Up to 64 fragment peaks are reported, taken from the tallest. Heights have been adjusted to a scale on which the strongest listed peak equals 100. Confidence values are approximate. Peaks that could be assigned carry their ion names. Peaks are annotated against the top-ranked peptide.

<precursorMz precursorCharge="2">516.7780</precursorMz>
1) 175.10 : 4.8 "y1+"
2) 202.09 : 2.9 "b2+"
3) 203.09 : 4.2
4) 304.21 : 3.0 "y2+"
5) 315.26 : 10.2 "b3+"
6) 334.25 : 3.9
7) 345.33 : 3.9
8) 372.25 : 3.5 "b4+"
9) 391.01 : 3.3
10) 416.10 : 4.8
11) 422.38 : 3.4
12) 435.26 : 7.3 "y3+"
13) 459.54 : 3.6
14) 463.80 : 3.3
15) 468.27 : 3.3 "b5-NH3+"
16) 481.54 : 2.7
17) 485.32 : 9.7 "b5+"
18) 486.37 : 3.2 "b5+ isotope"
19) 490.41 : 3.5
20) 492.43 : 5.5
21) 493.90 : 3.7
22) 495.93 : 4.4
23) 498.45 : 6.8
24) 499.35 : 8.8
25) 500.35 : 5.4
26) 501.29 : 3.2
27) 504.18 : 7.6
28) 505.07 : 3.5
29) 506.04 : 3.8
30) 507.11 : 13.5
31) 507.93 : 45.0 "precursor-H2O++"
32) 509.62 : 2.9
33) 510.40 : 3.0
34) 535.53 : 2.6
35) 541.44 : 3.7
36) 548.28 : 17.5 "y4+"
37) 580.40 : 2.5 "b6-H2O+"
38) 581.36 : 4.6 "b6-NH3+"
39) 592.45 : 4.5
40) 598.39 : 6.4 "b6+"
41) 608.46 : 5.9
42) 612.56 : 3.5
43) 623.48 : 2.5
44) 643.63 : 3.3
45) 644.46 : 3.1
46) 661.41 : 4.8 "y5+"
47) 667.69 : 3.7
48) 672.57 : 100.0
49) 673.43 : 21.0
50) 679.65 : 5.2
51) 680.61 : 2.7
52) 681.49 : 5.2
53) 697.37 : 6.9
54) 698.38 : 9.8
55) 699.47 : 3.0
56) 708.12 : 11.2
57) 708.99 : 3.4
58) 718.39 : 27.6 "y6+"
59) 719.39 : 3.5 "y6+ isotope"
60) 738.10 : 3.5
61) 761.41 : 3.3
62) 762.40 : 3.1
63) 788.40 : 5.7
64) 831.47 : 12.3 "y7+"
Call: NSLGILMER
ID confidence: almost certain, 99%
Precursor error: -1.9 ppm
Bonds covered: 7 of 8
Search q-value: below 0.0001
Neutral mass: 1031.541 Da
Stretches of unproven order: N1-S2

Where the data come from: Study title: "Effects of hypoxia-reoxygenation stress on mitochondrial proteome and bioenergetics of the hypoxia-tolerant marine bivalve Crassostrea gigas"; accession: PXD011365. Organism(s): Magallana gigas. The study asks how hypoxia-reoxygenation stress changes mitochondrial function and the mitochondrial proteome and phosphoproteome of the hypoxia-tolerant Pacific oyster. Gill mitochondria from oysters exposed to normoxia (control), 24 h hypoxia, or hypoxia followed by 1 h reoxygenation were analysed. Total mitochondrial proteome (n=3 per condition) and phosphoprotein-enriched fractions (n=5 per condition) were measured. Recorded for this sample: material: gill mitochondria; extract: phosphoprotein-enriched mitochondrial proteins. Digestion was done with trypsin. Fragment tolerance: 0.5 m/z.